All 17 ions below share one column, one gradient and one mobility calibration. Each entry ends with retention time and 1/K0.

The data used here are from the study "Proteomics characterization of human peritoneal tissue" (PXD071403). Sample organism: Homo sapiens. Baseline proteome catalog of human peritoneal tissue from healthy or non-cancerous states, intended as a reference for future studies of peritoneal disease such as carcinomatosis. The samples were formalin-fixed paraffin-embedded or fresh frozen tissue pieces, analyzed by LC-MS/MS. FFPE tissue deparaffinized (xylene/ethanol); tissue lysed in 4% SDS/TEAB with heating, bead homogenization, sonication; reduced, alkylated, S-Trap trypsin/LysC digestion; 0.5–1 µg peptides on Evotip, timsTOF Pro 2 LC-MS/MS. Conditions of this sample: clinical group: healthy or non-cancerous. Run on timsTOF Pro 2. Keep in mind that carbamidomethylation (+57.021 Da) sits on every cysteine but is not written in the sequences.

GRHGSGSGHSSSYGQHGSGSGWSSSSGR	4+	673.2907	4.9	0.896
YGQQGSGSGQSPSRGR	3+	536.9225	4.3	0.773
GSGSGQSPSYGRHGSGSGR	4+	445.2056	3.7	0.772
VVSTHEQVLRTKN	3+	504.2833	6.4	0.814
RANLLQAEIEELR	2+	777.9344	59.3	1.057
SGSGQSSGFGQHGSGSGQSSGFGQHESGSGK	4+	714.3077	8.6	0.962
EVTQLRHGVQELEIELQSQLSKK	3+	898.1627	67.5	1.105
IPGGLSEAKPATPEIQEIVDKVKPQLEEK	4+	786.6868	61.8	1.038
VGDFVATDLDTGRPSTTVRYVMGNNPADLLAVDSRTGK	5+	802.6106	65.8	1.019
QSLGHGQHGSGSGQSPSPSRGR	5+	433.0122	4.1	0.808
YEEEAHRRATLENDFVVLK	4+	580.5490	34.8	0.842
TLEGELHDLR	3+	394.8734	34.7	0.745
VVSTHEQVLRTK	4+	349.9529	6.7	0.712
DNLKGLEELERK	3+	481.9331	31.3	0.763
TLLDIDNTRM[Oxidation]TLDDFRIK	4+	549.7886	63.8	0.824
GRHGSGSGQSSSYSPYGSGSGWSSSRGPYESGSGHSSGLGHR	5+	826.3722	18.9	1.039
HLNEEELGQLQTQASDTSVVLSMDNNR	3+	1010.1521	59.4	1.047